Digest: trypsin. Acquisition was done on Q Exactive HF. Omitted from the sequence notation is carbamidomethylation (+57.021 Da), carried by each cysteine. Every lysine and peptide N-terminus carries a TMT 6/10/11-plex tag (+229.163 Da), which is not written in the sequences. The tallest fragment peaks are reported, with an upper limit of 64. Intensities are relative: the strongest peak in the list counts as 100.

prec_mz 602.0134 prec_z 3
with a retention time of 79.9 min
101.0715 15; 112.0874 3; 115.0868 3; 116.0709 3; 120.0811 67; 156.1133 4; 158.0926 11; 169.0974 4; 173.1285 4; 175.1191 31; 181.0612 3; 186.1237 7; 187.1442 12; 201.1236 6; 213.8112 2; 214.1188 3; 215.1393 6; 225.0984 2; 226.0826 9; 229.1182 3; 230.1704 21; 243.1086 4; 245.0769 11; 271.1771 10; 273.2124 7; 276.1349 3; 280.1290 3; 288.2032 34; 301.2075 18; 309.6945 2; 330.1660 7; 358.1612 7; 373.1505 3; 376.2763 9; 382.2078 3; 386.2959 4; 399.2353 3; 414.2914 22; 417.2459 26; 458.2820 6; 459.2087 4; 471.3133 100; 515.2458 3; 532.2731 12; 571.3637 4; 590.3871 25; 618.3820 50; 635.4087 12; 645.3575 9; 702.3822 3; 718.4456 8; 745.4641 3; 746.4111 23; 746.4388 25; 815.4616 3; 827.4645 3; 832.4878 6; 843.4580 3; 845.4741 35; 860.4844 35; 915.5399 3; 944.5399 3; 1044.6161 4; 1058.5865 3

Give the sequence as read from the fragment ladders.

In neutral form, the 3+ precursor at m/z 602.0134 has a mass of 1803.018 Da.

Series: y; read from: C-terminus; start: water plus a proton (19.018):
y1 175.1191: +156.1013 = R
y2 288.2032: +113.0841 = L/I
y3 417.2459: +129.0427 = E
y4 532.2731: +115.0272 = D
y5 645.3575: +113.0844 = L/I
y6 746.4111: +101.0536 = T
y7 845.4741: +99.0630 = V
y8 944.5399: +99.0658 = V
y9 1058.5865: +114.0466 = N
Delta mass, final y ion to intact peptide (MH+): 745.44 = a gap, left open

b ladder from the N-terminus, baseline proton = 1.007:
b1 301.2075: +300.2002 = A with the terminal +229.16
b2 414.2914: +113.0839 = L/I
b3 471.3133: +57.0219 = G
b4 618.3820: +147.0687 = F
b5 746.4388: +128.0568 = Q
b6 860.4844: +114.0456 = N

We match the spectrum to ALGFQNVVTIDELR, calculated mass 1803.009 Da. Telling L from I takes more than these masses.

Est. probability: 0.99
Peak annotations: 101.0715 -> imm Q, 112.0874 -> imm R-17, 120.0811 -> imm F, 158.0926 -> y(1)-17, 173.1285 -> int VT-28, 175.1191 -> y(1), 186.1237 -> int NV-28, 187.1442 -> int TI-28, 201.1236 -> int VT, 214.1188 -> int NV, 215.1393 -> int TI, 229.1182 -> int ID, 230.1704 -> whole tag, 243.1086 -> int QN, 245.0769 -> int DE, 271.1771 -> y(2)-17, 273.2124 -> a(1), 276.1349 -> int FQ, 288.2032 -> y(2), 301.2075 -> b(1), 330.1660 -> int TID, 358.1612 -> int IDE, 386.2959 -> a(2), 399.2353 -> y(3)-18, 414.2914 -> b(2), 417.2459 -> y(3), 459.2087 -> int TIDE, 471.3133 -> b(3), 515.2458 -> y(4)-17, 532.2731 -> y(4), 590.3871 -> a(4), 618.3820 -> b(4), 645.3575 -> y(5), 718.4456 -> a(5), 746.4111 -> y(6), 746.4388 -> b(5), 827.4645 -> y(7)-18, 832.4878 -> a(6), 843.4580 -> b(6)-17, 845.4741 -> y(7), 860.4844 -> b(6), 944.5399 -> y(8), 1058.5865 -> y(9)